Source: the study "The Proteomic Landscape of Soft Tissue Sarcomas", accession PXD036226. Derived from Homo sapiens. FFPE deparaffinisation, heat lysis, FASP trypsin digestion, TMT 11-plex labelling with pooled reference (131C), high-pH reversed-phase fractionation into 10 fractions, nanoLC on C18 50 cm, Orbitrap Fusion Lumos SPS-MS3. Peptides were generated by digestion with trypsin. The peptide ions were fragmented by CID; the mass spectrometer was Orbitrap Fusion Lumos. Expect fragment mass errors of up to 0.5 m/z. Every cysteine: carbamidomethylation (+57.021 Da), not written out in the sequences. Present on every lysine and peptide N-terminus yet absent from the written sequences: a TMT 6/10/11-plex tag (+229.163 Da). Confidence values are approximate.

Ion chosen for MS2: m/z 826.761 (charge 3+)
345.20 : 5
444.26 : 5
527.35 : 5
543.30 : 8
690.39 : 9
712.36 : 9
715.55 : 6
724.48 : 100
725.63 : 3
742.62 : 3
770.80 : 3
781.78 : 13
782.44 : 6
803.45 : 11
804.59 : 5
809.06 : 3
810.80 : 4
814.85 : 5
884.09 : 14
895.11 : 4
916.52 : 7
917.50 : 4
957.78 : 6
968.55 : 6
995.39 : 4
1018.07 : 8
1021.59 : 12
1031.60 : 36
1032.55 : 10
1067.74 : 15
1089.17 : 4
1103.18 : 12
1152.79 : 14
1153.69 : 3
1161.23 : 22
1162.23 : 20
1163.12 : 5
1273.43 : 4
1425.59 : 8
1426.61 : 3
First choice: DVVFLIDGSQSAGPEFQYVR + a sodium ion in place of a proton (+21.982 Da) (site open)
Chance of being right: 90%
Protein's organism: Homo sapiens
Fragment annotation:
345.20 : 5 b(1)
444.26 : 5 b(2)
527.35 : 5 unassigned
543.30 : 8 b(3)
690.39 : 9 b(4)
712.36 : 9 y(5)
715.55 : 6 unassigned
724.48 : 100 unassigned
725.63 : 3 unassigned
742.62 : 3 b(12)²⁺
770.80 : 3 b(13)²⁺
781.78 : 13 y(14)²⁺
782.44 : 6 unassigned
803.45 : 11 b(5)
804.59 : 5 b(5) iso1
809.06 : 3 unassigned
810.80 : 4 unassigned
814.85 : 5 unassigned
884.09 : 14 b(15)²⁺
895.11 : 4 y(16)²⁺
916.52 : 7 b(6)
917.50 : 4 b(6) iso1
957.78 : 6 unassigned
968.55 : 6 y(17)²⁺
995.39 : 4 y(8)
1018.07 : 8 y(18)²⁺
1021.59 : 12 b(17)²⁺
1031.60 : 36 unassigned
1032.55 : 10 unassigned
1067.74 : 15 y(19)²⁺
1089.17 : 4 unassigned
1103.18 : 12 b(18)²⁺
1152.79 : 14 b(19)²⁺
1153.69 : 3 unassigned
1161.23 : 22 unassigned
1162.23 : 20 unassigned
1163.12 : 5 unassigned
1273.43 : 4 unassigned
1425.59 : 8 y(13)
1426.61 : 3 y(13) iso1